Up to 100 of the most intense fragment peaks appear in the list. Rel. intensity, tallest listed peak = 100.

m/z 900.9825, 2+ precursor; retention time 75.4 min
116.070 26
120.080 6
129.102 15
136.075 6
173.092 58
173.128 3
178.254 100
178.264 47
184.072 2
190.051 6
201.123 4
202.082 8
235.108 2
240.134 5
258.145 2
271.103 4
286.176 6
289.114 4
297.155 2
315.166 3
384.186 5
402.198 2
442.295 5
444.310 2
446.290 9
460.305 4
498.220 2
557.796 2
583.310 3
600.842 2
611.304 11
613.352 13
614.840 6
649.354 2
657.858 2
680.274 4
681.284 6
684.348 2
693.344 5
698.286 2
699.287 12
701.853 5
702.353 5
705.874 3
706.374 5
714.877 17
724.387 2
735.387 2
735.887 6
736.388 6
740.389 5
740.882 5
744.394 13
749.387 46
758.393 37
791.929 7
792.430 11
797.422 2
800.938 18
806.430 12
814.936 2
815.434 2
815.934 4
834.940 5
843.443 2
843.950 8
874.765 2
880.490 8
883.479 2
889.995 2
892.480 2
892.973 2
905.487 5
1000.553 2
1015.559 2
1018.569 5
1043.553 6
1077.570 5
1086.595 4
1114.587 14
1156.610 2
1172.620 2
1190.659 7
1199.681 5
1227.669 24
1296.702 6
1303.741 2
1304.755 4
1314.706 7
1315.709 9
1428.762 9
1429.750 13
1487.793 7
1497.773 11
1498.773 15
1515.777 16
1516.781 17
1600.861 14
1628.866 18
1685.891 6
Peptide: [-17.0265]-QEEKILRYALSNSIGP
Confidence: 99%
Precursor mass error: +4.8 ppm | Explained intensity: 53% | Backbone bonds with an ion: 12 of 15 | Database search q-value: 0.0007 | From protein: Nidogen-1 (NID1, P14543) | Protein's organism: Homo sapiens | Stretches of unproven order: Q1-K4
Matched peaks: y1 = 116.070 | Y immonium = 136.075 | y2 = 173.092 | int(LS-CO) = 173.128 | int(SN-H2O) = 184.072 | int(LS) = 201.123 | int(SN) = 202.082 | int(YA) = 235.108 | int(EK-H2O) = 240.134 | int(EK) = 258.145 | int(SNS-H2O) = 271.103 | y3 = 286.176 | int(SNS) = 289.114 | int(LSN-H2O) = 297.155 | int(LSN) = 315.166 | int(LSNS) = 402.198 | b4 = 498.220 | b9++ = 557.796 | a5 = 583.310 | b5 = 611.304 | b11++ = 657.858 | b12-H2O++ = 705.874 | b6-H2O = 706.374 | b12++ = 714.877 | b6 = 724.387 | y8-H2O = 740.389 | b13-H2O++ = 749.387 | b14-NH3++ = 806.430 | b14++ = 814.936 | b14++ isotope = 815.434 | b14++ 2nd isotope = 815.934 | b15-NH3++ = 834.940 | b15++ = 843.443 | b7 = 880.490 | a8 = 1015.559 | b8 = 1043.553 | y10 = 1077.570 | a9 = 1086.595 | b9 = 1114.587 | y11 = 1190.659 | a10 = 1199.681 | b10 = 1227.669 | b11-H2O = 1296.702 | y12 = 1303.741 | b11 = 1314.706 | b11 isotope = 1315.709 | b12 = 1428.762 | a13 = 1487.793 | b13-H2O = 1497.773 | b13-H2O isotope = 1498.773 | b13 = 1515.777 | b13 isotope = 1516.781 | a14 = 1600.861 | b14 = 1628.866 | b15 = 1685.891

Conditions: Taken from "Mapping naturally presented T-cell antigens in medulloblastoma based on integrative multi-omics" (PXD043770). Taxonomy: Homo sapiens. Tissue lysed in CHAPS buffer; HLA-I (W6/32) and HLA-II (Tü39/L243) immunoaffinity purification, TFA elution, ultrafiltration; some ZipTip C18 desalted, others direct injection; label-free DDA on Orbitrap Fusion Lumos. Recorded for this sample: material: brain tumor tissue; clinical group: medulloblastoma; extract: HLA class II immunoprecipitation (Tü39 and L243). Data were acquired on peptides that had not been treated with a protease. Instrument: Orbitrap Fusion Lumos, HCD.